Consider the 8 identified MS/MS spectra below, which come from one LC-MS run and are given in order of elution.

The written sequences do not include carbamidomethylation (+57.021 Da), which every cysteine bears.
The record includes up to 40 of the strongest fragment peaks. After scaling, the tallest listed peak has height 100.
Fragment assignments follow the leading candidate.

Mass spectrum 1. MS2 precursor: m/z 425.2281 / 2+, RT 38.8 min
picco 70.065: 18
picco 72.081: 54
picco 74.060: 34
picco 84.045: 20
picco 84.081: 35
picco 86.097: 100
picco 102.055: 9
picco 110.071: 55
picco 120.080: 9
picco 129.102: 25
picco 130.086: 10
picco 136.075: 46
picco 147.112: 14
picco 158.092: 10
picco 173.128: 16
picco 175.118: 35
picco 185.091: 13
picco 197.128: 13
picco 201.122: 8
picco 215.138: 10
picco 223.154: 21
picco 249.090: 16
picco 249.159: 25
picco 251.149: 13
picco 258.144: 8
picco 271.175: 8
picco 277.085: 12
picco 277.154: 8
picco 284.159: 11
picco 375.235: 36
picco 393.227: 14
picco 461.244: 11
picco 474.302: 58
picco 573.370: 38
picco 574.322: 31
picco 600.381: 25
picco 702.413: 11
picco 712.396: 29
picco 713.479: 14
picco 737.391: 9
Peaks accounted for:
| m/z | ion |
|---|---|
| 86.097 | imm L/I |
| 474.302 | y4 |
| 72.081 | imm V |
| 573.370 | y5 |
| 375.235 | y3 |
| 175.118 | y1 |
| 84.045 | imm E-H2O |
| 249.090 | a2 |
| 173.128 | internal-SI-CO |
| 393.227 | precursor-CH4SO²⁺ |
| 277.085 | b2 |
| 702.413 | y6 |
| 158.092 | y1-NH3 |
| 102.055 | imm E |
| 271.175 | y2-NH3 |
| 201.122 | internal-SI |
Possible peptides:
1) M(ox)EVVSIR [secure]
Modified residues: oxidation on M1
Backbone bonds with an ion: 5 of 6

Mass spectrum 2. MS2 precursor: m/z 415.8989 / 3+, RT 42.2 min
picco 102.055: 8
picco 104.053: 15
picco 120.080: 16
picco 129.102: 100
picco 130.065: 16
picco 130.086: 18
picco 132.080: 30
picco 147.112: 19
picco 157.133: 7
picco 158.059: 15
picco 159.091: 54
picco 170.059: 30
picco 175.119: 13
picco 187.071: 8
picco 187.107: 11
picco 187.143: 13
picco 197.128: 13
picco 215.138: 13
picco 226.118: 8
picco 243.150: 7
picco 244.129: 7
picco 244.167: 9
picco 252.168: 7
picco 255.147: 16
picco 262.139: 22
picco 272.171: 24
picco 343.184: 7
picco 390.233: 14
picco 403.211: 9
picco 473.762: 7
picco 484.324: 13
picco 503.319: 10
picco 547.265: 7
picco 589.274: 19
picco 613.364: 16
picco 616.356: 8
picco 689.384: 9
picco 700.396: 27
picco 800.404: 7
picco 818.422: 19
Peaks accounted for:
| m/z | ion |
|---|---|
| 129.102 | y1-H2O |
| 159.091 | imm W |
| 272.171 | a2 |
| 262.139 | y2 |
| 147.112 | y1 |
| 818.422 | y7 |
| 130.086 | y1-NH3 |
| 390.233 | y3 |
| 187.107 | y3-NH3²⁺ |
| 503.319 | y4 |
| 689.384 | y6 |
| 102.055 | imm E |
| 244.129 | y2-H2O |
| 473.762 | y8²⁺ |
Possible peptides:
1) WLKEDALKDK [secure]
Modified residues: none
Backbone bonds with an ion: 7 of 9

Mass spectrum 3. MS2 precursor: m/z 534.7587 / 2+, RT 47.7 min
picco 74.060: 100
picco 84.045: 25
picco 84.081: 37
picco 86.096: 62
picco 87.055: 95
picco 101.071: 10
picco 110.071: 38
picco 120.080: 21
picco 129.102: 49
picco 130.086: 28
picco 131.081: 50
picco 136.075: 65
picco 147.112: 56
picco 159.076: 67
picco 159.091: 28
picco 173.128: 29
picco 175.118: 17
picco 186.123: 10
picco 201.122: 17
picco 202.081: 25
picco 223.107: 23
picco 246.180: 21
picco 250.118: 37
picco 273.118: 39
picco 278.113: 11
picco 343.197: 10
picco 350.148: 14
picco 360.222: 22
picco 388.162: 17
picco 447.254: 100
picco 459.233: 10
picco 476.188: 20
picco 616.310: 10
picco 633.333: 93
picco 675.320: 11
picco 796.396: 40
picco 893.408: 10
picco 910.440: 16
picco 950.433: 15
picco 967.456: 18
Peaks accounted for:
| m/z | ion |
|---|---|
| 74.060 | a1 |
| 447.254 | y4 |
| 87.055 | imm N |
| 633.333 | y5 |
| 159.076 | b2 |
| 136.075 | imm Y |
| 147.112 | y1 |
| 131.081 | a2 |
| 129.102 | y1-H2O |
| 796.396 | y6 |
| 273.118 | b3 |
| 84.081 | imm K-NH3 |
| 250.118 | internal-NY-CO |
| 130.086 | y1-NH3 |
| 159.091 | imm W |
| 202.081 | internal-SN |
| 360.222 | y3 |
| 246.180 | y2 |
| 967.456 | y8 |
| 388.162 | internal-WSN |
| 910.440 | y7 |
| 950.433 | y8-NH3 |
| 350.148 | internal-YW |
| 278.113 | internal-NY |
| 343.197 | y3-NH3 |
| 616.310 | y5-NH3 |
| 893.408 | y7-NH3 |
Possible peptides:
1) TGNYWSNVK [secure]
Modified residues: none
Backbone bonds with an ion: 8 of 8

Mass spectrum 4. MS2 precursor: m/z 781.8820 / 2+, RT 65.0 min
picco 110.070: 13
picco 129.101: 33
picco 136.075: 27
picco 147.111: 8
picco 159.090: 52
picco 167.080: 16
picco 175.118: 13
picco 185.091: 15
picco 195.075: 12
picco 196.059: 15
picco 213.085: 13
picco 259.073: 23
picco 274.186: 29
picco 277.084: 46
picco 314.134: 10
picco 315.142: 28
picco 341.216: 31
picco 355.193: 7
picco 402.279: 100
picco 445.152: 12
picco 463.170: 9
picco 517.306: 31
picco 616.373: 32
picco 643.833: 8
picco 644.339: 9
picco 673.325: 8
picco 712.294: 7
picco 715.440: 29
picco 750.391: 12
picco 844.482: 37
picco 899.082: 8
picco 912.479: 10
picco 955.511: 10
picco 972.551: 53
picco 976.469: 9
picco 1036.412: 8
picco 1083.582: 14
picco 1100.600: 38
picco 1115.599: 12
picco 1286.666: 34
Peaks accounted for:
| m/z | ion |
|---|---|
| 402.279 | y3 |
| 972.551 | y8 |
| 159.090 | imm W |
| 277.084 | b2 |
| 1100.600 | y9 |
| 844.482 | y7 |
| 1286.666 | y10 |
| 129.101 | y1-H2O |
| 616.373 | y5 |
| 517.306 | y4 |
| 715.440 | y6 |
| 315.142 | internal-WQ |
| 259.073 | b2-H2O |
| 1083.582 | y9-NH3 |
| 213.085 | b2-CH4SO |
| 445.152 | b3-H2O |
| 955.511 | y8-NH3 |
| 644.339 | y10²⁺ iso1 |
| 147.111 | y1 |
| 643.833 | y10²⁺ |
Possible peptides:
1) EM(ox)WQQEVVDVRK [secure]
Modified residues: oxidation on M2
Backbone bonds with an ion: 9 of 11

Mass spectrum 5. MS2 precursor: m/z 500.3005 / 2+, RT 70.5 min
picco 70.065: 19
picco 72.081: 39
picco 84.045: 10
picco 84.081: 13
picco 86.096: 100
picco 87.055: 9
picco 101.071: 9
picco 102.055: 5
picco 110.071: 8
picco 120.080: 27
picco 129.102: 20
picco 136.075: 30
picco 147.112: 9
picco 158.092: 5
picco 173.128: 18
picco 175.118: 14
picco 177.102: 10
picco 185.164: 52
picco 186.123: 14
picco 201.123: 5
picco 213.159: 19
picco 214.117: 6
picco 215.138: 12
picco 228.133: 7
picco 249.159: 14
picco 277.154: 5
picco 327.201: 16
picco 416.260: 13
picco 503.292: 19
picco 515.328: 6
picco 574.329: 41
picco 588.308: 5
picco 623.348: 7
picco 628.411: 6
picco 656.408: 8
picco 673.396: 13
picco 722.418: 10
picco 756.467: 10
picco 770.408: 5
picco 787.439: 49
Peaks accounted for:
| m/z | ion |
|---|---|
| 86.096 | imm L/I |
| 185.164 | a2 |
| 787.439 | y8 |
| 574.329 | y6 |
| 72.081 | imm V |
| 213.159 | b2 |
| 503.292 | y5 |
| 173.128 | internal-SL-CO |
| 327.201 | b3 |
| 175.118 | y1 |
| 186.123 | internal-NV-CO |
| 673.396 | y7 |
| 416.260 | y4 |
| 87.055 | imm N |
| 228.133 | internal-IN |
| 214.117 | internal-NV |
| 201.123 | internal-SL |
| 158.092 | y1-NH3 |
| 770.408 | y8-NH3 |
Possible peptides:
1) VINVASLAGR [secure]
Modified residues: none
Backbone bonds with an ion: 6 of 9

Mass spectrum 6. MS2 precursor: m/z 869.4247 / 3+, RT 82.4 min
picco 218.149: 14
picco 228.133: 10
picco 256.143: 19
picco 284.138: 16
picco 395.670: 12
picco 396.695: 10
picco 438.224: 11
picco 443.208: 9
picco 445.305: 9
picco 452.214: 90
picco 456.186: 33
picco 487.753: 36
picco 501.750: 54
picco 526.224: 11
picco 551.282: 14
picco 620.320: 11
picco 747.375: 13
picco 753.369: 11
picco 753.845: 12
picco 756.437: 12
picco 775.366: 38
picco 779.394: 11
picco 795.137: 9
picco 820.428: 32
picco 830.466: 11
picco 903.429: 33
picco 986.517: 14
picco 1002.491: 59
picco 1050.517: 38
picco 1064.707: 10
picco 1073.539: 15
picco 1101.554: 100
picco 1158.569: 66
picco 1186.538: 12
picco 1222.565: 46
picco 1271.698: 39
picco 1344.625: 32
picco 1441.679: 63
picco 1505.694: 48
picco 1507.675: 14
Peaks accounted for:
| m/z | ion |
|---|---|
| 1101.554 | b10 |
| 452.214 | b8²⁺ |
| 1158.569 | y11-CH4SO |
| 1002.491 | b9 |
| 501.750 | b9²⁺ |
| 1505.694 | y13 |
| 1222.565 | y11 |
| 1050.517 | y9 |
| 775.366 | b7 |
| 903.429 | b8 |
| 456.186 | internal-PWGD |
| 820.428 | y7 |
| 256.143 | internal-PW-CO |
| 284.138 | internal-PW |
| 551.282 | b10²⁺ |
| 986.517 | y9-CH4SO |
| 756.437 | y7-CH4SO |
| 620.320 | y5 |
| 228.133 | internal-QV |
| 443.208 | b8-H2O²⁺ |
Possible peptides:
1) IGLCHGHQVVPWGDTESLAM(ox)VQR [probable]
Modified residues: oxidation on M20
Backbone bonds with an ion: 8 of 22

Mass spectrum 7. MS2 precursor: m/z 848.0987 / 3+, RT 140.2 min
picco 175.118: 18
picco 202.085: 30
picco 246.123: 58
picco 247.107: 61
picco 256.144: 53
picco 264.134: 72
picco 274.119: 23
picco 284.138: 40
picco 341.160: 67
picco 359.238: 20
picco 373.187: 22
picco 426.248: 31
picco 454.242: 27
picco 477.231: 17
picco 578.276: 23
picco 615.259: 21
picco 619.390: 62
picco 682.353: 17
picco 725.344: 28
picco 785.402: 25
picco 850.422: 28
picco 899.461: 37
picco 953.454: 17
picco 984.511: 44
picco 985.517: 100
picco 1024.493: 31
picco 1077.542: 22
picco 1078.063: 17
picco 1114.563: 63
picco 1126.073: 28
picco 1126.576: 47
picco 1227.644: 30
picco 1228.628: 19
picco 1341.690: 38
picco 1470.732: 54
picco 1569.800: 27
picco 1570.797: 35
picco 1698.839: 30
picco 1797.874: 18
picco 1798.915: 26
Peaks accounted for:
| m/z | ion |
|---|---|
| 985.517 | y8 |
| 264.134 | a2 |
| 341.160 | internal-PWG |
| 1114.563 | y9 |
| 619.390 | y5 |
| 1470.732 | y12 |
| 256.144 | internal-PW-CO |
| 1126.576 | y19²⁺ iso1 |
| 984.511 | y17²⁺ |
| 284.138 | internal-PW |
| 1341.690 | y11 |
| 899.461 | y15²⁺ |
| 1570.797 | y13 iso1 |
| 1227.644 | y10 |
| 1698.839 | y14 |
| 1126.073 | y19²⁺ |
| 454.242 | internal-PWGI |
| 1569.800 | y13 |
| 785.402 | y13²⁺ |
| 274.119 | b2-H2O |
| 1077.542 | y18²⁺ |
| 615.259 | b5-NH3 |
| 359.238 | y3 |
| 175.118 | y1 |
| 682.353 | internal-PWGIVE |
Possible peptides:
1) QYPWGIVEVENLEHNDFIALR [secure]
Modified residues: none
Backbone bonds with an ion: 14 of 20

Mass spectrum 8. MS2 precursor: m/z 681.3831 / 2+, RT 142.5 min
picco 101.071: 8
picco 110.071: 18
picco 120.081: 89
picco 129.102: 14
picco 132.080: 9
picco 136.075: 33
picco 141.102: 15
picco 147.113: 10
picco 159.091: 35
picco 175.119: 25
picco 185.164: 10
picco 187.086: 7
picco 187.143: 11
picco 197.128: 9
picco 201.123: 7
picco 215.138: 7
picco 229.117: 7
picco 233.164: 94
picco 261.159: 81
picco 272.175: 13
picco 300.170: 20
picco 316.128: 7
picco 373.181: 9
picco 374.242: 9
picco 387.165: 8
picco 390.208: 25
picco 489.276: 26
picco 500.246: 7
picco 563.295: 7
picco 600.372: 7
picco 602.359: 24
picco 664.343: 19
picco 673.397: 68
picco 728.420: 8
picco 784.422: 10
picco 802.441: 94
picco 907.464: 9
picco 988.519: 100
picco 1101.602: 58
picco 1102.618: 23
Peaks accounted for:
| m/z | ion |
|---|---|
| 988.519 | y8 |
| 802.441 | y7 |
| 233.164 | a2 |
| 120.081 | imm F |
| 261.159 | b2 |
| 673.397 | y6 |
| 1101.602 | y9 |
| 159.091 | imm W |
| 489.276 | y4 |
| 390.208 | y3 |
| 175.119 | y1 |
| 602.359 | y5 |
| 300.170 | internal-LW |
| 272.175 | internal-LW-CO |
| 784.422 | y7-H2O |
| 374.242 | b3 |
| 373.181 | y3-NH3 |
| 387.165 | internal-WEA |
| 101.071 | imm Q |
| 500.246 | internal-LWEA |
| 316.128 | internal-WE |
Possible peptides:
1) FLLWEALVSQR [secure]
Modified residues: none
Backbone bonds with an ion: 8 of 10

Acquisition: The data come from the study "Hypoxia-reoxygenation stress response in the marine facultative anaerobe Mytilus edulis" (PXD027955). The sample was taken from Mytilus edulis. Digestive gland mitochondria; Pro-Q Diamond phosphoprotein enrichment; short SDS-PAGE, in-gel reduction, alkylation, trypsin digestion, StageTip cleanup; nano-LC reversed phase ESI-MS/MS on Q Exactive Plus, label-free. Experimental condition: material: digestive gland mitochondria; extract: phosphoprotein enrichment; treatment: normoxic control. Proteolysis: trypsin.